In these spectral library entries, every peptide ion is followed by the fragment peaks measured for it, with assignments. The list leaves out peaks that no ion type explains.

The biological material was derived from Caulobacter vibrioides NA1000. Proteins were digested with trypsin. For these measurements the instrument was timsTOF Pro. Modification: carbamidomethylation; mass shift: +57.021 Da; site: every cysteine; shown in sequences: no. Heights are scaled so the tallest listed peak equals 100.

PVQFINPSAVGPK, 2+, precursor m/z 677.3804
(228.134 8%) = VQ internal
(325.188 38%) = b3
(400.251 5%) = y4
(472.252 14%) = b4
(557.344 7%) = a5
(570.311 40%) = y11-H2O^2
(579.320 19%) = y11^2
(585.337 5%) = b5
(628.853 4%) = y12^2
(655.375 47%) = y7
(752.400 5%) = y8-NH3
(769.416 49%) = y8
(882.500 29%) = y9
(1029.576 28%) = y10
(1157.637 11%) = y11
(1353.751 100%) = precursor
Posterior probability: 99%

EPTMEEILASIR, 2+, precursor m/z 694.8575
(310.140 69%) = b3-H2O
(375.233 8%) = y3
(390.133 17%) = MEE internal
(441.178 39%) = b4-H2O
(446.271 69%) = y4
(559.356 87%) = y5
(570.222 30%) = b5-H2O
(573.299 8%) = y10-NH3^2
(588.233 14%) = b5
(630.332 30%) = y11^2
(672.441 81%) = y6
(699.273 28%) = b6-H2O
(801.483 100%) = y7
(812.345 36%) = b7-H2O
(912.521 34%) = y8-H2O
(930.522 58%) = y8
(1061.561 18%) = y9
(1162.620 13%) = y10
Posterior probability: 99%